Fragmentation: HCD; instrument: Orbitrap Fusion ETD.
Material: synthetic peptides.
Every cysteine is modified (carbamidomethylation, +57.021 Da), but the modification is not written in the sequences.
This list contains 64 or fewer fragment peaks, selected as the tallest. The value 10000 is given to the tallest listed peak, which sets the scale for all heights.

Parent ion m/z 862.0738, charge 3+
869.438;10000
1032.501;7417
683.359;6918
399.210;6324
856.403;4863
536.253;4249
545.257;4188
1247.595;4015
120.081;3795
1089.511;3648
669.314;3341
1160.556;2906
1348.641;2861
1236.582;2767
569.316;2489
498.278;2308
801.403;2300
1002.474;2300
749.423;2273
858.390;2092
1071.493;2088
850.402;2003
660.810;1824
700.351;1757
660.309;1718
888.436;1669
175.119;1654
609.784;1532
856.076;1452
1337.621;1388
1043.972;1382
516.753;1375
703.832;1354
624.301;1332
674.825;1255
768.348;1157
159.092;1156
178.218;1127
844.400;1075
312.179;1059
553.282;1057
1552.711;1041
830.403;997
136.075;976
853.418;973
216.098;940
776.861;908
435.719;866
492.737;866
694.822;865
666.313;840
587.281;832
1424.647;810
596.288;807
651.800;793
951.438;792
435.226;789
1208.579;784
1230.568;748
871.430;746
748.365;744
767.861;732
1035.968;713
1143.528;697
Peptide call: RPNANFTSNSFTSQYWNAVSHR
Conf.: firm
Molecular formula: C113H162N36O35
Theoretical neutral mass: 2583.2003 Da
Matched intensity: 89%
Cleavages seen: 17 of 21
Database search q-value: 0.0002
Stretches of unproven order: R1-N5
Identified fragments: 120.081 -> imm(F); 136.075 -> imm(Y); 159.092 -> imm(W); 175.119 -> y1; 216.098 -> int. SQ; 312.179 -> y2; 399.210 -> y3; 435.226 -> y7^2; 435.719 -> b8-18^2; 492.737 -> b9-18^2; 498.278 -> y4; 516.753 -> y8^2; 536.253 -> b5-17; 545.257 -> b10^2; 553.282 -> b5; 569.316 -> y5; 609.784 -> b11-18^2; 624.301 -> y10^2; 660.309 -> b12-18^2; 660.810 -> b12-17^2; 669.314 -> b12^2; 674.825 -> y11^2; 683.359 -> y6; 700.351 -> b6; 703.832 -> b13-18^2; 748.365 -> y12^2; 767.861 -> b14-18^2; 768.348 -> b14-17^2; 776.861 -> b14^2; 801.403 -> b7; 856.076 -> prec-18^3; 856.403 -> prec-17^3; 858.390 -> b15^2; 869.438 -> y7; 888.436 -> b8; 951.438 -> b16^2; 1002.474 -> b9; 1032.501 -> y8; 1043.972 -> b18^2; 1071.493 -> b10-18; 1089.511 -> b10; 1143.528 -> y9-17; 1160.556 -> y9; 1208.579 -> a11; 1230.568 -> y10-17; 1236.582 -> b11; 1247.595 -> y10; 1337.621 -> b12; 1348.641 -> y11; 1424.647 -> b13; 1552.711 -> b14